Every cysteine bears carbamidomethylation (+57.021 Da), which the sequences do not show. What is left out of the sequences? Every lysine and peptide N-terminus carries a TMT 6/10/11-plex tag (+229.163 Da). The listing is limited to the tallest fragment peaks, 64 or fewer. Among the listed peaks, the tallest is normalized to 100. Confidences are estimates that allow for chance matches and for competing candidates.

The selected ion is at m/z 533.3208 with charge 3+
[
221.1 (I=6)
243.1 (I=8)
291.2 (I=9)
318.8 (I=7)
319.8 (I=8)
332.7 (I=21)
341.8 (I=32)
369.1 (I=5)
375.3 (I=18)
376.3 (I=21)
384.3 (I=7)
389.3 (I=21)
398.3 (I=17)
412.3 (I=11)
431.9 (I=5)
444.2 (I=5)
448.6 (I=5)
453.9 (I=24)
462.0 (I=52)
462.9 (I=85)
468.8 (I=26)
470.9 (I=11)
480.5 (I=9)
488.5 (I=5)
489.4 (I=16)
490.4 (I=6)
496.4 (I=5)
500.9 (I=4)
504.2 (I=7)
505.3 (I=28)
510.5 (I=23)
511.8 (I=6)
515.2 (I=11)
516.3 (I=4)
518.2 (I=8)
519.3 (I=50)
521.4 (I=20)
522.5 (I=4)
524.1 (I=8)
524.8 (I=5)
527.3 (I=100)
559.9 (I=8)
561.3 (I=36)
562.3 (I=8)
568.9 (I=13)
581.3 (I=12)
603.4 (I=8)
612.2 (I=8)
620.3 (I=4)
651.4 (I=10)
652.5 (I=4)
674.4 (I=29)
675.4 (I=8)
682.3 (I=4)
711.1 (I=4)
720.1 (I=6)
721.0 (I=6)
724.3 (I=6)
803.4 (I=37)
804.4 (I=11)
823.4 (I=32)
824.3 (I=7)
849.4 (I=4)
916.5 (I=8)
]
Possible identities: {"TLHTLEIVSVTR": "near certain"}
Modifications: only the fixed ones
Elemental formula: C68[13C]4H125N18[15N]O21
Theoretical neutral mass: 1596.9402 Da
Precursor mass error: +0.2 ppm
Intensity explained: 52%
Organism: Mus musculus
Fragment matches: y3 375.3, y5 561.3, y6 674.4, y7 803.4, y8 916.5, b3 581.3, b3^2 291.2, b4 682.3, b4^2 341.8, b5^2 398.3, b6^2 462.9, b7^2 519.3, b9^2 612.2, b6-H2O^2 453.9, b8-H2O^2 559.9, b8^2 or y10-H2O^2 568.9, p-H2O^3 527.3, y5+i 562.3, y6+i 675.4, y7+i 804.4

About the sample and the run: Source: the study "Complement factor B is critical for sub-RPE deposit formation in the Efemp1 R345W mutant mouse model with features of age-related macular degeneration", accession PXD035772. In terms of species, the sample is from Mus musculus. Protein cleavage by trypsin. Instrument: Orbitrap Fusion Lumos (fragmentation by CID). The fragment scans are low resolution (about ±0.5 m/z).